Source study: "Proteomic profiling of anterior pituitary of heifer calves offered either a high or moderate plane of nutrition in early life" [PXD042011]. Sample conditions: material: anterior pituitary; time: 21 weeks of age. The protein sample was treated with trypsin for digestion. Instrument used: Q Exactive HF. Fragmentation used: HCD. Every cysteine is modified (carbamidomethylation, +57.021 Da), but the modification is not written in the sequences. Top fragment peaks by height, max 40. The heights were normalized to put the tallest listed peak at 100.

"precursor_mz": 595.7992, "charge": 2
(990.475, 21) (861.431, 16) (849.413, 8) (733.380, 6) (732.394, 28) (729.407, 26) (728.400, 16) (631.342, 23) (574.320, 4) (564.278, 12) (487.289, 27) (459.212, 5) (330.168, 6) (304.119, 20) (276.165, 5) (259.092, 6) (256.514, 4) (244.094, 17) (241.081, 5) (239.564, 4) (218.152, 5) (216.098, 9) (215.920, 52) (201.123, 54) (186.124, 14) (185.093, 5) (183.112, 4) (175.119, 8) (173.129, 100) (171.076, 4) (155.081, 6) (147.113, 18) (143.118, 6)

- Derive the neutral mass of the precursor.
  With 1.00728 as the proton mass, (m/z − 1.00728) × 2 = 1189.584 Da.

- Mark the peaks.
  147.113: y1
173.129: a2
183.112: b2-H2O
185.093: int. SP
201.123: b2
218.152: y2
241.081: int. EE-H2O
259.092: int. EE
330.168: b3
459.212: b4
487.289: y5
574.320: y6
631.342: y7
732.394: y8
861.431: y9
990.475: y10

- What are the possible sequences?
  1. SLEETGSPATAK (confidence 99%)